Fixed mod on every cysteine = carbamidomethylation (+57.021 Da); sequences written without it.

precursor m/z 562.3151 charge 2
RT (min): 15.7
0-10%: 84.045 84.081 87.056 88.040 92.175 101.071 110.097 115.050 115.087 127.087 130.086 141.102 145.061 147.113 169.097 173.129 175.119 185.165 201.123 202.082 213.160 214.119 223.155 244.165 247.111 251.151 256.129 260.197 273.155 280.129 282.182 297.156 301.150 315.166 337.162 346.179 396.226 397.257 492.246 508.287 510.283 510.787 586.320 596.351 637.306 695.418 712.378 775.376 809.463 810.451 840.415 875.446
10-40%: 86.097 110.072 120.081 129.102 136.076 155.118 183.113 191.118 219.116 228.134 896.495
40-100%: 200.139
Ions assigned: 200.139 a2, 86.097 immonium L/I, 228.134 b2, 896.495 y8, 183.113 int(IS-H2O), 129.102 y1-H2O, 110.072 immonium H, 84.081 immonium K-NH3, 147.113 y1, 202.082 int(SN), 130.086 y1-NH3, 251.151 int(HL), 397.257 y3, 596.351 y5, 260.197 y2, 87.056 a1, 809.463 y7, 695.418 y6, 173.129 int(IS-CO), 84.045 immonium Q-NH3, 301.150 int(SNV), 223.155 int(HL-CO), 337.162 int(AQH), 315.166 b3, 101.071 immonium Q, 201.123 int(IS), 214.119 int(NV), 297.156 b3-H2O, 508.287 y4-NH3
Candidate: NISNVAQHLK
Confidence: 0.99
Molecular formula: C48H82N16O15 | Mass error: +1.0 ppm | Share of listed intensity explained: 63% | Species: Aliivibrio salmonicida | Precursor neutral mass: 1122.616 Da | Order not fixed by the main ion series: N1-I2, A6-Q7

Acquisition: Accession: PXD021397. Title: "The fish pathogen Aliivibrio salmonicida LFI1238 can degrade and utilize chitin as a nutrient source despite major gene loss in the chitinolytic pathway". The sample originates from Aliivibrio salmonicida LFI1238. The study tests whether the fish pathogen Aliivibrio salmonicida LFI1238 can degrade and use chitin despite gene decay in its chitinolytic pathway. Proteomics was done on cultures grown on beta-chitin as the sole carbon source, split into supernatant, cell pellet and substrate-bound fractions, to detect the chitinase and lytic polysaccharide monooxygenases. Sample details: strain: LFI1238; medium: minimal medium with 1% beta-chitin as sole carbon source; time: mid-exponential phase. enzyme=trypsin. Mass spectrometer Q Exactive, fragmentation HCD.